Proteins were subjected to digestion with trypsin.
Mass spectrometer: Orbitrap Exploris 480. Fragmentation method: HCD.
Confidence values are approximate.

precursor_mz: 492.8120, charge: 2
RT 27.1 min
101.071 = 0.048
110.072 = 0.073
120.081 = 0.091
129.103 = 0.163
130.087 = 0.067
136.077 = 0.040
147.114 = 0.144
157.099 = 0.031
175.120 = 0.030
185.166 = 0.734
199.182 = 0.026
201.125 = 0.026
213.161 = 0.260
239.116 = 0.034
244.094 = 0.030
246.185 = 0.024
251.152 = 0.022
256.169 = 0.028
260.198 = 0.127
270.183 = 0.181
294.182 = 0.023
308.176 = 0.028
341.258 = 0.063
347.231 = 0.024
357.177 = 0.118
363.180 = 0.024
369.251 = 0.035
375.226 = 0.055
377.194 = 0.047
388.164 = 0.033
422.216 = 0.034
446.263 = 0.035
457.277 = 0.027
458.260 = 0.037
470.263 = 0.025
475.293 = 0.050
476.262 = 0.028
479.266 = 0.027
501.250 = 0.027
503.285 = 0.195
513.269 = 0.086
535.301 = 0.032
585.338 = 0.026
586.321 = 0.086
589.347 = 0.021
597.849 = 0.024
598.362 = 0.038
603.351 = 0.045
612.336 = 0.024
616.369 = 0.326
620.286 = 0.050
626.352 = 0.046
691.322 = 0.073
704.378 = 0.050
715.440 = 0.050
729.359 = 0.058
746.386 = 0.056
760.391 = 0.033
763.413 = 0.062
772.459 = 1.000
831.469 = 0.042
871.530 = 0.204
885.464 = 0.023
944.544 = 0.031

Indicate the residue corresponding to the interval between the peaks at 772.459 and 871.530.
Subtraction gives 99.071, which matches the residue mass of valine (V) (99.068).

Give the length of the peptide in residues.
10 amino acid residues.

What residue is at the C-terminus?
K, lysine.

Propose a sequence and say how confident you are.
IVGVLGADIK
Probability correct: 0.99

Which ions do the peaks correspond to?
{"129.103": "y1-H2O", "130.087": "y1-NH3", "147.114": "y1", "157.099": "VG internal", "185.166": "a2", "213.161": "b2", "244.094": "GAD internal", "256.169": "VGV internal", "260.198": "y2", "270.183": "b3", "341.258": "a4", "357.177": "LGAD internal", "369.251": "b4", "375.226": "y3", "446.263": "y4", "503.285": "y5", "598.362": "y6-H2O", "616.369": "y6", "715.440": "y7", "772.459": "y8", "871.530": "y9"}
Further peaks fit a co-eluting peptide: NGIHIIDLQQTVK [z=3] - y2 246.185, y3 347.231, b4 422.216, y4 475.293, b5 535.301, y5 603.351, b7 763.413, y8 944.544